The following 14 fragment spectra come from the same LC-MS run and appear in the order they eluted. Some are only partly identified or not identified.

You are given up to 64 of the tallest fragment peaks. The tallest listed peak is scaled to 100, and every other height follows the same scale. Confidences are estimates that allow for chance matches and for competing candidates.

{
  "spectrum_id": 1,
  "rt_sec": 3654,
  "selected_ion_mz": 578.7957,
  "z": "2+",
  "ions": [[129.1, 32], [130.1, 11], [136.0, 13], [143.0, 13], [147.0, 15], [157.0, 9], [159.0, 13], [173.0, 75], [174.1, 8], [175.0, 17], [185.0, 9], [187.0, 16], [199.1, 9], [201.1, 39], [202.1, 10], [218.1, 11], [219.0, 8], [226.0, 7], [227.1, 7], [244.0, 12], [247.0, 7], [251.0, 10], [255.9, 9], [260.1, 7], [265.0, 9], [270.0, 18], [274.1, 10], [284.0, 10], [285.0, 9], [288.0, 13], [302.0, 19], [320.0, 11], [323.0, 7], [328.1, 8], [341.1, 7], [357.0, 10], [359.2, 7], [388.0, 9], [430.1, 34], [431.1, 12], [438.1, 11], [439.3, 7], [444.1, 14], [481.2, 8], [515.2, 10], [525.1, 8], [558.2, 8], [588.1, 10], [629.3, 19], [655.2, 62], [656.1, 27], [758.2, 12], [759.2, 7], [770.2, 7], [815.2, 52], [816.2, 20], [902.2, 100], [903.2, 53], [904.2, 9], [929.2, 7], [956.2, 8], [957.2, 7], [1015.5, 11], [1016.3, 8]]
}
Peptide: SLSVDPGAPN(deam)AK
Chance of being right: 90%
Taxon: Homo sapiens; Residues whose order the peaks leave open: S1-L2, G7-A8, P9-N10
Peak assignments: 129.1 (y1-18); 147.0 (y1); 173.0 (a2); 201.1 (b2); 218.1 (y2); 260.1 (a3); 270.0 (b3-18); 288.0 (b3); 328.1 (y7(2+)); 359.2 (a4); 430.1 (y4); 431.1 (y4 13C); 558.2 (y6); 655.2 (y7); 656.1 (y7 13C); 770.2 (y8)

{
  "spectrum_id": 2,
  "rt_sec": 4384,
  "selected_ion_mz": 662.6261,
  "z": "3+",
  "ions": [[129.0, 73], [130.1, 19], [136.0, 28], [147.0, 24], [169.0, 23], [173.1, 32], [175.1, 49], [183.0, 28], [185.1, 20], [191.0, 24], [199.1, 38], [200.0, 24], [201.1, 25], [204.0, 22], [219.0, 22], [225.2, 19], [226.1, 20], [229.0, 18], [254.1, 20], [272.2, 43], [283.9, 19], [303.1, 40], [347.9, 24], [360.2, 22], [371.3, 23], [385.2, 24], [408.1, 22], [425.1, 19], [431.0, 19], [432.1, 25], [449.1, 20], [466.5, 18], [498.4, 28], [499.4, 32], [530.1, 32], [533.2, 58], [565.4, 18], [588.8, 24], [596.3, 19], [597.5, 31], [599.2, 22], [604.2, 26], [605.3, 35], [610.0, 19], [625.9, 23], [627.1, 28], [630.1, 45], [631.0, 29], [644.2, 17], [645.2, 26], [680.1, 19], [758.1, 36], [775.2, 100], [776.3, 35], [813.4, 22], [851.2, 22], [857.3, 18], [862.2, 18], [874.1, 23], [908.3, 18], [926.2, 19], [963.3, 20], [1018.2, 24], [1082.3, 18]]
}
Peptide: M(ox)AETVDTSEMVNGATEQR with an M+1 precursor
Chance of being right: 99%
Taxon: Homo sapiens; Residues whose order the peaks leave open: M1-A2, V5-S8, E9-V11, N12-G13
Peak assignments: 175.1 (y1); 191.0 (a2); 201.1 (b2-18); 219.0 (b2); 303.1 (y2); 347.9 (b3); 432.1 (y3); 449.1 (b4); 530.1 (b5-18); 533.2 (y4); 604.2 (y5); 644.2 (y6-17); 645.2 (b6-18); 775.2 (y7); 776.3 (y7 13C); 851.2 (b8); 857.3 (y8-17)

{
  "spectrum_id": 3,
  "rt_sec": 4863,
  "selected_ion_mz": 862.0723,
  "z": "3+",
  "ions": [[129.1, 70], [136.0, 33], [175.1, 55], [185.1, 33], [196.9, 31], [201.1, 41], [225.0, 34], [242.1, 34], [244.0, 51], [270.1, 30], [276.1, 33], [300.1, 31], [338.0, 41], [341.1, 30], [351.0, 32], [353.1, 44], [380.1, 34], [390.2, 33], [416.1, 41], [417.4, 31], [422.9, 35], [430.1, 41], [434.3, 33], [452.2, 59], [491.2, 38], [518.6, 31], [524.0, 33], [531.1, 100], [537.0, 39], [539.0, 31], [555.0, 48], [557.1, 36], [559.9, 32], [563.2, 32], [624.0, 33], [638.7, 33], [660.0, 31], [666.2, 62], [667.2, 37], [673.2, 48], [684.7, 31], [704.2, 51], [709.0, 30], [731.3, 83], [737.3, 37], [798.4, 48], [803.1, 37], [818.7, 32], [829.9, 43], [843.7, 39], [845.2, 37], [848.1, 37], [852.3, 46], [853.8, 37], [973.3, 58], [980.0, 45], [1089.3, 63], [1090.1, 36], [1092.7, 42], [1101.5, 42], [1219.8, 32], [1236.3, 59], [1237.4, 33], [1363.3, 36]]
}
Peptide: GTQLHEAN(deam)QQLQFENNAEDLQR
Chance of being right: 50%
Alternatives: GTQLHEANQQLQFEN(deam)NAEDLQR - 35%; GTQLHEANQQLQFENN(deam)AEDLQR - 10%
Taxon: Homo sapiens
Peak assignments for the leading candidate: 175.1 (y1); 416.1 (y3); 531.1 (y4); 666.2 (b6); 731.3 (y6); 845.2 (y7); 852.3 (b8)

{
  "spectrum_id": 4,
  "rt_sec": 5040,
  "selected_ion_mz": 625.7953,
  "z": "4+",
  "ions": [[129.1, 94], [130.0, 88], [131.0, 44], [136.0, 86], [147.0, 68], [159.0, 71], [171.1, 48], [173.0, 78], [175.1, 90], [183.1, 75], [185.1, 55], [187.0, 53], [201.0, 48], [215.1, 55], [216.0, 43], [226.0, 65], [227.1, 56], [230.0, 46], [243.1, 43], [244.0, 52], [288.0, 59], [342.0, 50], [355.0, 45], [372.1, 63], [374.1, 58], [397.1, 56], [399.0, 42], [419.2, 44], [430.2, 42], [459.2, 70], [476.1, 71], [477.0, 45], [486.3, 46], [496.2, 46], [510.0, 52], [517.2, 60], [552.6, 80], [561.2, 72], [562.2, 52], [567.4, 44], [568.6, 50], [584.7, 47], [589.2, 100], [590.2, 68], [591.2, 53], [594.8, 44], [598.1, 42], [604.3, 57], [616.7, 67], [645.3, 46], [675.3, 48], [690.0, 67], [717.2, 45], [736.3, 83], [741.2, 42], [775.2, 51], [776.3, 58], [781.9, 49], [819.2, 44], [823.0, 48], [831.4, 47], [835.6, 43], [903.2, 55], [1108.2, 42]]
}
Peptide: DRFGLEGDEESTM(ox)LEESVSPKK with an M+1 precursor
Chance of being right: 99%
Taxon: Homo sapiens; Residues whose order the peaks leave open: D1-F3, E6-G7, D8-E9, E10-E16, S17-V18, P20-K21
Peak assignments: 147.0 (y1); 244.0 (a2); 372.1 (y3); 419.2 (b3); 459.2 (y4); 476.1 (b4); 589.2 (b5); 645.3 (y6); 741.2 (y13(2+)); 775.2 (b7)

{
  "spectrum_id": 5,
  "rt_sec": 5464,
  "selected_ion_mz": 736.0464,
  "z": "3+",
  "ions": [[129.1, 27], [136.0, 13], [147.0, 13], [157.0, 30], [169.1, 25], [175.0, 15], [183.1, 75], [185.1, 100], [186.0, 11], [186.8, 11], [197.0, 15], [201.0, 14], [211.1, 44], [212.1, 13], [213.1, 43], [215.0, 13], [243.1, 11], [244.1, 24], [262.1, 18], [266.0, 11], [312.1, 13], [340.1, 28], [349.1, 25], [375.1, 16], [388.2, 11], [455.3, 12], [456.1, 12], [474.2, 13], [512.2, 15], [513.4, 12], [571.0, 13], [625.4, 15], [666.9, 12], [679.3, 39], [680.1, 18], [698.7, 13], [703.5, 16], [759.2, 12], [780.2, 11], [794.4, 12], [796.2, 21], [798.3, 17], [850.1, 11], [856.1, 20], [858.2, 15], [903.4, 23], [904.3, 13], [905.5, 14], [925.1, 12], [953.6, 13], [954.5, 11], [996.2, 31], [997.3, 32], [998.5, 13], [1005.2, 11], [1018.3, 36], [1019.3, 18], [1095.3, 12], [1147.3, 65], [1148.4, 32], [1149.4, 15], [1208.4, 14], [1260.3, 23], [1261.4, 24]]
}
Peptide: VLSPVDSGN(deam)KLVAEGNLYSDK
Chance of being right: 90%
Taxon: Homo sapiens; Residues whose order the peaks leave open: V1-L2, S3-P4, S7-K10, G15-N16
Peak assignments: 129.1 (y1-18); 136.0 (imm. Y); 147.0 (y1); 175.0 (y3(2+)); 185.1 (a2); 213.1 (b2); 244.1 (y2-18); 262.1 (y2); 349.1 (y3); 512.2 (y4); 571.0 (y16(3+)); 625.4 (y5); 796.2 (y7); 798.3 (y15(2+)); 856.1 (y16(2+)); 905.5 (y17(2+)); 925.1 (y8); 996.2 (y9); 997.3 (y19(2+)); 1095.3 (y10); 1208.4 (y11)

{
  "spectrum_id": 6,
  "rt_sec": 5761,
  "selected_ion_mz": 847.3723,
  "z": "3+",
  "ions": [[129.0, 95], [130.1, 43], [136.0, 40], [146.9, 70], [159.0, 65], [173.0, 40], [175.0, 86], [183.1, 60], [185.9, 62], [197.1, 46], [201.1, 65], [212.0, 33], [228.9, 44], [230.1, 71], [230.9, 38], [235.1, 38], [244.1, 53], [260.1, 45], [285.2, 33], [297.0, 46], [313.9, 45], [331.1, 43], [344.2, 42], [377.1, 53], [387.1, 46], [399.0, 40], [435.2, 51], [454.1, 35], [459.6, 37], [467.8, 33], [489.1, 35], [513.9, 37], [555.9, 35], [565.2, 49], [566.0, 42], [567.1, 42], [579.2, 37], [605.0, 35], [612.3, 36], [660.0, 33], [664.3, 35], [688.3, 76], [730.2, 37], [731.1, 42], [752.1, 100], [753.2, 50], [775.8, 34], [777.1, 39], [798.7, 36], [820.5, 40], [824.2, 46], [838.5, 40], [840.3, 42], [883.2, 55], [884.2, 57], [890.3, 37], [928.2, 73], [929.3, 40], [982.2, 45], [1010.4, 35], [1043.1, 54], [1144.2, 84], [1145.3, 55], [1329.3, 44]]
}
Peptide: no confident match

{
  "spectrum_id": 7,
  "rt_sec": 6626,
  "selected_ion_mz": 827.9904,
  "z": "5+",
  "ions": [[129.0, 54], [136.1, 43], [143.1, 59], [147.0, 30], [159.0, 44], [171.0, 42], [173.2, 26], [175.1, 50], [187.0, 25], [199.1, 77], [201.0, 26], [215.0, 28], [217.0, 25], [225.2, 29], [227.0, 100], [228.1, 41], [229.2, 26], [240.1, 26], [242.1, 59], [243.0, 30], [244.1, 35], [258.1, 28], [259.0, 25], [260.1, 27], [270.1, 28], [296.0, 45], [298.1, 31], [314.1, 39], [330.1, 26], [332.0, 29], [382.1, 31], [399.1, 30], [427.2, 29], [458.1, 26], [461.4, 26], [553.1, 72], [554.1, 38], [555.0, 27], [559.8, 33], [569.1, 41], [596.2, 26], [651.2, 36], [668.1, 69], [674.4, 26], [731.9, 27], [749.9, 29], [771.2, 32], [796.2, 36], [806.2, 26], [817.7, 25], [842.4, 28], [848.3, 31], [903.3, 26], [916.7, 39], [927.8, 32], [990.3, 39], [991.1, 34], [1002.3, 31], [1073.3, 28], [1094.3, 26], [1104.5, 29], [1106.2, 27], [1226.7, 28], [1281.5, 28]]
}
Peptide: AVASEDMPESLPEAEQLLQ(deam)QHAGIKDEIDGHQDSYQR
Chance of being right: 20%
Alternatives: AVASEDMPESLPEAEQLLQQ(deam)HAGIKDEIDGHQDSYQR - 20%; AVASEDMPESLPEAEQLLQQHAGIKDEIDGHQDSYQR with an M+1 precursor - 15%; AVASEDMPESLPEAEQLLQQHAGIKDEIDGHQ(deam)DSYQR - 15%
Peak assignments for the leading candidate: 136.1 (imm. Y); 143.1 (a2); 171.0 (b2); 175.1 (y1); 242.1 (b3); 458.1 (b5); 553.1 (y4); 668.1 (y5); 674.4 (y11(2+)); 731.9 (y12(2+)); 796.2 (y6); 990.3 (y8); 1104.5 (y19-18(2+)); 1226.7 (y21(2+)); 1281.5 (y22-18(2+))

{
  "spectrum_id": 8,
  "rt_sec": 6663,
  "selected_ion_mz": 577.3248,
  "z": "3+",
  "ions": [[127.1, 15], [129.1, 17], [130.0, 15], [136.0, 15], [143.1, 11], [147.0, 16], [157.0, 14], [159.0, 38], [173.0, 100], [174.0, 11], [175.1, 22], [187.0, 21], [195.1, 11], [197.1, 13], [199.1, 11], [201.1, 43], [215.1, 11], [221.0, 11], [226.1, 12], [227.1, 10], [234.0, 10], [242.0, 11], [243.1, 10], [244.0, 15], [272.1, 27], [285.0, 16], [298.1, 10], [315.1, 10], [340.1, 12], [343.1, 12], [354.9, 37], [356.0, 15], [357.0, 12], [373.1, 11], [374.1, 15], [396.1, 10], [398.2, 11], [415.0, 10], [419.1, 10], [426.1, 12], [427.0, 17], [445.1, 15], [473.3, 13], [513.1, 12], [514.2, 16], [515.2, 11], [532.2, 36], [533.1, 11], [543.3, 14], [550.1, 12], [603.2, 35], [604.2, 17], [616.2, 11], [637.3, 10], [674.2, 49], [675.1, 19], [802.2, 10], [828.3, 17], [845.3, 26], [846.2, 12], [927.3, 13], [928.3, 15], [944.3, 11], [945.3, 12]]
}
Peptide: no reliable match

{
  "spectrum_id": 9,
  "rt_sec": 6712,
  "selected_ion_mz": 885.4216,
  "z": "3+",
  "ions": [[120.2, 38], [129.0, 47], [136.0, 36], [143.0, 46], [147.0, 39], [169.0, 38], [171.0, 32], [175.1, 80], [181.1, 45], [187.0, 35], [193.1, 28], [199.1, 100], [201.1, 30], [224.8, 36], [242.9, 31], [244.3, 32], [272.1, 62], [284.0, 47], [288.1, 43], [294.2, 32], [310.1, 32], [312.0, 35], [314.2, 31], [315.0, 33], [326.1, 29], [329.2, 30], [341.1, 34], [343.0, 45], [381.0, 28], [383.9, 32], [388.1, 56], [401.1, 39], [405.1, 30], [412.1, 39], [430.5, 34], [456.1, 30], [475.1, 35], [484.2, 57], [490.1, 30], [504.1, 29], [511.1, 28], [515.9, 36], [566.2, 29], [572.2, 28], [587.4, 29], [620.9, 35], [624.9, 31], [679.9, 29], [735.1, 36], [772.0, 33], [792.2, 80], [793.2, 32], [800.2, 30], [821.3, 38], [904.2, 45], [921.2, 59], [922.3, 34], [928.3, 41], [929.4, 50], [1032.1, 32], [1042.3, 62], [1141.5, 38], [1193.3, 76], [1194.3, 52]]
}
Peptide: unknown

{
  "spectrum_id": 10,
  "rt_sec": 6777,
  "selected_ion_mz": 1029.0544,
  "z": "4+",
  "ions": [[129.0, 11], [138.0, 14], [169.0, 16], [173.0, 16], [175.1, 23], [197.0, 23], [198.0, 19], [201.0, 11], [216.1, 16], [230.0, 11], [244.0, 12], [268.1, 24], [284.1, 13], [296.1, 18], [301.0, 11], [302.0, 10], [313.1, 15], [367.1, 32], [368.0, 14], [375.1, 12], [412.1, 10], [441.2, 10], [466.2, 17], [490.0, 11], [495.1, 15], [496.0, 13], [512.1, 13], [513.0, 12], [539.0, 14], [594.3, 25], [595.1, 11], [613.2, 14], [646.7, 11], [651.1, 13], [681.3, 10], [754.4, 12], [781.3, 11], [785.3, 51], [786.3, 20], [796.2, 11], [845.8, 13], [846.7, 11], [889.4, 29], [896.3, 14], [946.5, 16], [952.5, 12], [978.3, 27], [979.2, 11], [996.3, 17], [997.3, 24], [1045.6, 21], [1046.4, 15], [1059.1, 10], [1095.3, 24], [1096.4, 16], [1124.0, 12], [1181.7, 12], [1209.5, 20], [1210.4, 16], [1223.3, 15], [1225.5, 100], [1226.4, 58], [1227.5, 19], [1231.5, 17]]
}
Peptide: no peptide assigned

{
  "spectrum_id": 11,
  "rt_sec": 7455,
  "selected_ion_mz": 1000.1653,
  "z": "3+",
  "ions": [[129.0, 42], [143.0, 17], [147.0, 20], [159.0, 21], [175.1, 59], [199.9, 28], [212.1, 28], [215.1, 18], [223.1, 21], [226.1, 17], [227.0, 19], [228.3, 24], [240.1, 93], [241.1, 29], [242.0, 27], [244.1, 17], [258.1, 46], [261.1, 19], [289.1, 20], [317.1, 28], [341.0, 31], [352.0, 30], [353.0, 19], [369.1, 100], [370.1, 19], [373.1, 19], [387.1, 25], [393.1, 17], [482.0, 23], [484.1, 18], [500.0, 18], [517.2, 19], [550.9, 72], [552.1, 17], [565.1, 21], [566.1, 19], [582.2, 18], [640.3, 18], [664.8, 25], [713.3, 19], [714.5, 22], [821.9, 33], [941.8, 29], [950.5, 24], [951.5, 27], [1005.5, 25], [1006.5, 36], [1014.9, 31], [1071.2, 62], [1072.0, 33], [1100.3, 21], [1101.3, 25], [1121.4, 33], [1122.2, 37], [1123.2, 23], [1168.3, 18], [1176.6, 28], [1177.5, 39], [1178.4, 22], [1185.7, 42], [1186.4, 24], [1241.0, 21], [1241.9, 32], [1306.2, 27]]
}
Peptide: EQELQQTLQQEQSVLDQLRGEAEAAR with an M+1 precursor
Chance of being right: 85%
Taxon: Homo sapiens; Residues whose order the peaks leave open: E1-Q2, L4-Q5, Q10-E11, Q12-V14, L15-D16, Q17-E21, A22-E23
Peak assignments: 175.1 (y1); 240.1 (b2-18); 258.1 (b2); 317.1 (y3); 369.1 (b3-18); 370.1 (b3-18 13C); 387.1 (b3); 517.2 (y5); 550.9 (y10(2+)); 664.8 (y12(2+)); 714.5 (y13(2+) or y19(3+)); 821.9 (y15(2+)); 950.5 (y17(2+)); 1014.9 (y18(2+)); 1071.2 (y19(2+)); 1100.3 (y10); 1121.4 (y20(2+)); 1176.6 (b20(2+) or y21-18(2+)); 1185.7 (y21(2+)); 1306.2 (y23(2+))

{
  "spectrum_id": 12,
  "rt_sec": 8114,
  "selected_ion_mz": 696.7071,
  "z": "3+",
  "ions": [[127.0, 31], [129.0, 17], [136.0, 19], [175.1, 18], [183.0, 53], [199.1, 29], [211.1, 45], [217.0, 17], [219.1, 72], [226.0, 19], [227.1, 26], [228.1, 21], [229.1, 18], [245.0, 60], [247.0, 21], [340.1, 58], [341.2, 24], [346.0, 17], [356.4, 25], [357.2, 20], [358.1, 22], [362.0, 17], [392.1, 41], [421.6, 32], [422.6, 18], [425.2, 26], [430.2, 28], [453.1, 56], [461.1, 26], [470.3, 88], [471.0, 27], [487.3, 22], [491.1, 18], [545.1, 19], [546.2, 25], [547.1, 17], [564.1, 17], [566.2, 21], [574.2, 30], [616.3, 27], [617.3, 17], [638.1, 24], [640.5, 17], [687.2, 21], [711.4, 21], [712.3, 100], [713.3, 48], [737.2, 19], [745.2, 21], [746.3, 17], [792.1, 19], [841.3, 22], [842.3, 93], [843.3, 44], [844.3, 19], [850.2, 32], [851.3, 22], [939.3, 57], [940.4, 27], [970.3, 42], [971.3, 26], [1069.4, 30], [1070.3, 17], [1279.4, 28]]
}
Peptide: IPFTDIYIGGAPPEILQSR with an M+1 precursor
Chance of being right: 40%
Alternatives: IPFTDIYIGGAPPEILQ(deam)SR - 25%
Peak assignments for the leading candidate: 136.0 (imm. Y); 175.1 (y1); 183.0 (a2); 211.1 (b2); 340.1 (b3-18); 358.1 (b3); 421.6 (y7(2+)); 470.3 (y8(2+)); 546.2 (a5); 574.2 (b5); 616.3 (y5); 687.2 (b6); 745.2 (y6); 842.3 (y7); 843.3 (y7 13C); 850.2 (b7); 851.3 (b7 13C); 939.3 (y8); 940.4 (y8 13C)

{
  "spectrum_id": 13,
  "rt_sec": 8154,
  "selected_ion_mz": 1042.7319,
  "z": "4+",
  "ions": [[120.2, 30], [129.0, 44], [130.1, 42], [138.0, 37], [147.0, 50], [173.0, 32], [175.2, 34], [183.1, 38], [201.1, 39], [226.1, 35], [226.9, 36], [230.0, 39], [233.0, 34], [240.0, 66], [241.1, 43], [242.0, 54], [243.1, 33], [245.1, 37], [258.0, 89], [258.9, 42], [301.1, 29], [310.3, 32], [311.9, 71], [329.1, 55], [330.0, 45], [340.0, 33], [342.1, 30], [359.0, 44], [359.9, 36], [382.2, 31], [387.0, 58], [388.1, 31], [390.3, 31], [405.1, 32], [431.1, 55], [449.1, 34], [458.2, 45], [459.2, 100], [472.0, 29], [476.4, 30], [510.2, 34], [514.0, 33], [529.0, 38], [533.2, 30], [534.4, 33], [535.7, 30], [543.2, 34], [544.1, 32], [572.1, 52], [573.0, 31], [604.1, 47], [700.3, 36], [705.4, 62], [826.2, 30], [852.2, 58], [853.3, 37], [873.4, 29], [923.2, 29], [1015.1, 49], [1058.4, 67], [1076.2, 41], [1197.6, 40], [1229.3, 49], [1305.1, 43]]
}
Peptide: QEAFLENEDLGN(deam)SLGSAEALLQKHEDFEEAFTAQEEK
Chance of being right: 55%
Alternatives: QEAFLENEDLGNSLGSAEALLQ(deam)KHEDFEEAFTAQEEK - 15%; QEAFLEN(deam)EDLGNSLGSAEALLQKHEDFEEAFTAQEEK - 5%
Peak assignments for the leading candidate: 120.2 (imm. F); 129.0 (y1-18); 147.0 (y1); 230.0 (a2); 258.0 (b2); 301.1 (a3); 329.1 (b3); 405.1 (y3); 533.2 (y4); 604.1 (y5); 705.4 (y6); 852.2 (y7); 853.3 (y7 13C); 923.2 (y8); 1076.2 (b9)

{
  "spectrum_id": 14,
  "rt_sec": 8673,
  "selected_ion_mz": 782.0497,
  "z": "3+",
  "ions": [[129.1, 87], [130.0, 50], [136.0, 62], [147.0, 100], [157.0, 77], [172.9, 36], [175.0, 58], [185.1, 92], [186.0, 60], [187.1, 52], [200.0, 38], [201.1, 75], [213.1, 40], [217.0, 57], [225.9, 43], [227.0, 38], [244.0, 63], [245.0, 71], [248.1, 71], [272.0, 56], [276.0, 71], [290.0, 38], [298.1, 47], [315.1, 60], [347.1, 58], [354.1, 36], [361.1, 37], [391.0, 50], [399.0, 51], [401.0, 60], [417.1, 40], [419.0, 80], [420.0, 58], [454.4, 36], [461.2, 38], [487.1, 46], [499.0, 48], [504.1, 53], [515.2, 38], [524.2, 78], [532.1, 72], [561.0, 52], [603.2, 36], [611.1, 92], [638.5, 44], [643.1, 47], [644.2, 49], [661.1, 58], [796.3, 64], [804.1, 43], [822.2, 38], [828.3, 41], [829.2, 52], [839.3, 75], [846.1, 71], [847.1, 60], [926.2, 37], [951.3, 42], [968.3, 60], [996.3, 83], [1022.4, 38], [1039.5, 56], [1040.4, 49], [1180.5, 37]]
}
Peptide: SSDEIENAFQALAEGK(carb)SYITK
Chance of being right: 90%
Taxon: Homo sapiens; Residues whose order the peaks leave open: N7-A8, F9-L12, G15-K16
Peak assignments: 136.0 (imm. Y); 147.0 (y1); 175.0 (b2); 248.1 (y2); 290.0 (b3); 361.1 (y3); 419.0 (b4); 524.2 (y4); 532.1 (b5); 611.1 (y5); 661.1 (b6); 839.3 (y7); 846.1 (b8); 968.3 (y8); 1039.5 (y9)

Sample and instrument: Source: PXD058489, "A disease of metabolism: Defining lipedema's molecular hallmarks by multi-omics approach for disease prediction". The sample was taken from Homo sapiens. Recorded for this sample: run type: fraction series; material: subcutaneous adipose tissue; fraction: gel slice 1. Protein digestion was performed with trypsin. Instrument of acquisition: Orbitrap Fusion Lumos. Fragment tolerance: 0.5 m/z.